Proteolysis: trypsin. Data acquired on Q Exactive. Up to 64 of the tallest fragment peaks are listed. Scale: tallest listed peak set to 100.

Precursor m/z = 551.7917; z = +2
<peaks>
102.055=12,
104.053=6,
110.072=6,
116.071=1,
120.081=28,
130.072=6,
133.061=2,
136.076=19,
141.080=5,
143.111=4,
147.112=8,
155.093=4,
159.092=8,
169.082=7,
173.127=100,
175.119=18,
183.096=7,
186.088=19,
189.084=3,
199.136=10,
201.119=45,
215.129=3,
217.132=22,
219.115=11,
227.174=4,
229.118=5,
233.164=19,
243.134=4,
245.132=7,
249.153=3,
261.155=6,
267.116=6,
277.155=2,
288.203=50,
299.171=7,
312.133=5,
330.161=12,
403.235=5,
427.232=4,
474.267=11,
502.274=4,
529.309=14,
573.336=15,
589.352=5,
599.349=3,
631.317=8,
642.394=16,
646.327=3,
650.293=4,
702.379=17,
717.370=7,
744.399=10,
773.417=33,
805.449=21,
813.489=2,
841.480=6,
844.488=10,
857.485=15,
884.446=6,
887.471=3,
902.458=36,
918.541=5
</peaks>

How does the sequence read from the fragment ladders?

Charge 2+ and m/z 551.7917 put the neutral mass of the precursor at 1101.569 Da.

y ions read from the C-terminal end; the starting point is water plus a proton (19.018):
y1 175.119: +156.101 = R
y2 288.203: +113.084 = L/I
y3 403.235: +115.032 = D
y4 474.267: +71.032 = A
y5 573.336: +99.069 = V
y6 702.379: +129.043 = E
y7 773.417: +71.038 = A
y8 902.458: +129.041 = E
Delta mass, final y ion to intact peptide (MH+): 200.12 = a gap that fits L/I + S, or T + V (order open)

So far the sequence reads <200.12>EAEVADLR, with masses in place of the unread parts. L is written for L/I.

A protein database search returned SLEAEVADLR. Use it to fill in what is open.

- SL: calculated 200.116, observed 200.12
The whole peptide comes to 1101.567 Da, against 1101.569 measured.

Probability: 99%
Fragment assignments: immonium E (102.055) | a2 (173.127) | y1 (175.119) | internal EV (229.118) | internal LE (243.134) | y2 (288.203) | y3 (403.235) | y4 (474.267) | y5 (573.336) | y6 (702.379) | y7 (773.417) | y8-H2O (884.446) | y8 (902.458)